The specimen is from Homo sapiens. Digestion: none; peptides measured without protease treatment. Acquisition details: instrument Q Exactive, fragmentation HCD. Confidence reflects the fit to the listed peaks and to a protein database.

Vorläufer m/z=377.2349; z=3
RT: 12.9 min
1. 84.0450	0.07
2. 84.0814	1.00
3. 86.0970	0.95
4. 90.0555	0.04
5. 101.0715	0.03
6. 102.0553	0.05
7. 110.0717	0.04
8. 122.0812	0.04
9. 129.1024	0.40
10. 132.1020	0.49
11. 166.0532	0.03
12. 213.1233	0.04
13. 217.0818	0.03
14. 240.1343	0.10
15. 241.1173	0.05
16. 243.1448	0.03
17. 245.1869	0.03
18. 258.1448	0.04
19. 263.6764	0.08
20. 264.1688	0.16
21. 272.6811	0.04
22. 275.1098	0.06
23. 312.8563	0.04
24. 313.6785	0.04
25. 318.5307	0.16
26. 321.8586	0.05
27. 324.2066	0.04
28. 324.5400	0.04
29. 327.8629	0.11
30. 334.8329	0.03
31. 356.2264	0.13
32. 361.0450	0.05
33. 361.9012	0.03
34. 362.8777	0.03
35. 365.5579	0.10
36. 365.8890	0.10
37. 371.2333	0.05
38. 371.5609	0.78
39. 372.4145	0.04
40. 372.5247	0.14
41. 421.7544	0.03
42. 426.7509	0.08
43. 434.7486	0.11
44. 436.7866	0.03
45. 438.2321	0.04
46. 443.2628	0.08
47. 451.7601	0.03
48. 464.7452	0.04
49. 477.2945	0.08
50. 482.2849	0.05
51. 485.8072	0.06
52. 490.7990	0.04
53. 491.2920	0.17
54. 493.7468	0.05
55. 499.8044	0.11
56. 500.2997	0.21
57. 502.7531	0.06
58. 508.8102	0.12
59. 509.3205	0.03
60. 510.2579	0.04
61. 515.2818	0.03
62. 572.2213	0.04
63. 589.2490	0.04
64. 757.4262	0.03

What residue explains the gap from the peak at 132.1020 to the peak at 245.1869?
Gap 113.0849: leucine or isoleucine (L/I), residue mass 113.0841.

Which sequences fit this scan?
- KEKEKNKIL (0.99)

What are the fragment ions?
84.0450 = E-H2O immonium, 84.0814 = K-NH3 immonium, 86.0970 = L/I immonium, 102.0553 = E immonium, 132.1020 = y1+, 240.1343 = b2-H2O+, 241.1173 = b2-NH3+, 243.1448 = KN internal, 245.1869 = y2+, 258.1448 = b2+, 313.6785 = b5-NH3++, 371.2333 = precursor-H2O+++, 371.5609 = precursor-NH3+++, 434.7486 = b7-NH3++, 436.7866 = y7++, 443.2628 = b7++, 490.7990 = b8-H2O++, 491.2920 = b8-NH3++, 499.8044 = b8++, 515.2818 = b4+, 757.4262 = b6+

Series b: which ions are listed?
b2, b4, b6, b7 and b8.

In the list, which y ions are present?
y1, y2 and y7.